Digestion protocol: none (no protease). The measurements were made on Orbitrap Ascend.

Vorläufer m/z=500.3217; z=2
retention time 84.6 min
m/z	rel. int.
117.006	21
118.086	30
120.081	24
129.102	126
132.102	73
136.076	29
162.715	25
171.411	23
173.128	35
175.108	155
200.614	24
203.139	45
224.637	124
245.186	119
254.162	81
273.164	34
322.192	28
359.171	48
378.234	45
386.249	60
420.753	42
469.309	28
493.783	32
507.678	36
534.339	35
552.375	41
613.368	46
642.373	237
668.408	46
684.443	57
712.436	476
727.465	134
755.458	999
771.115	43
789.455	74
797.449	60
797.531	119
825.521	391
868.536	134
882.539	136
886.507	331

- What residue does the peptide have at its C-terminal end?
  Leucine or isoleucine (L/I).

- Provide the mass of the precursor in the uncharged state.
  From (m/z − 1.00728) × 2 we get 998.629 Da.

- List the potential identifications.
  RPPPPPLLL - very strong, 98%

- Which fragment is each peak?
  - 132.102: y1
- 245.186: y2
- 552.375: y5
- 254.162: b2
- 224.637: b4(2+)
- 273.164: b5(2+)
- 642.373: b6
- 755.458: b7
- 378.234: b7(2+)
- 868.536: b8
- 727.465: a7

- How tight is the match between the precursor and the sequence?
  Error +1.2 ppm vs. calculated m/z 500.3211.